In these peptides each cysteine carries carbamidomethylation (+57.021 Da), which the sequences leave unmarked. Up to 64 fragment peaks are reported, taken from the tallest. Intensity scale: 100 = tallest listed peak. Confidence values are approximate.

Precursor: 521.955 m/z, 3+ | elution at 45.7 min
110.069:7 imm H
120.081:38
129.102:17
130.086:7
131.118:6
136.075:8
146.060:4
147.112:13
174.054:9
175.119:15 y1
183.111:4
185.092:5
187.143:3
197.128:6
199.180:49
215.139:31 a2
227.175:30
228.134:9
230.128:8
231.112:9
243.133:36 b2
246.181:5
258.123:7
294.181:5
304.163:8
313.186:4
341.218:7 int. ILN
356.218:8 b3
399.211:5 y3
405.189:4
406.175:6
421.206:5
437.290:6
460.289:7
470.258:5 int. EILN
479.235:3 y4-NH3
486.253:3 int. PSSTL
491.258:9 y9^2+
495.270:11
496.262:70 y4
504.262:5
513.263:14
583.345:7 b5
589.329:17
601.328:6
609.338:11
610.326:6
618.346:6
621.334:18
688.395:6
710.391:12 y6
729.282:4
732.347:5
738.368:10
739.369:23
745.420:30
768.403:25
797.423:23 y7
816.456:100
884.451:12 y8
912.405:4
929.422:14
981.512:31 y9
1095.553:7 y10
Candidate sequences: {"LEILNPSSTLPSHR": 0.99}
PTMs: none; Theoretical neutral mass: 1562.8417 Da; Explained intensity: 33%; Backbone bonds with an ion: 10 of 13; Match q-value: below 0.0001; Protein: Serine/threonine-protein phosphatase 2A activator (SMACR_03446, A0A8S8ZVF7); Taxon: Sordaria macrospora; Stretches of unproven order: L1-E2, T9-L10, S12-H13

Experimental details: Sample species: Sordaria macrospora. Sample details: strain: R19027 (wild type); genotype: wild type; genome: PRJNA391581; material: mycelium; time: 7 days; medium: BMM liquid medium; method: trypsin digestion, pH 8. The protein sample was treated with trypsin for digestion.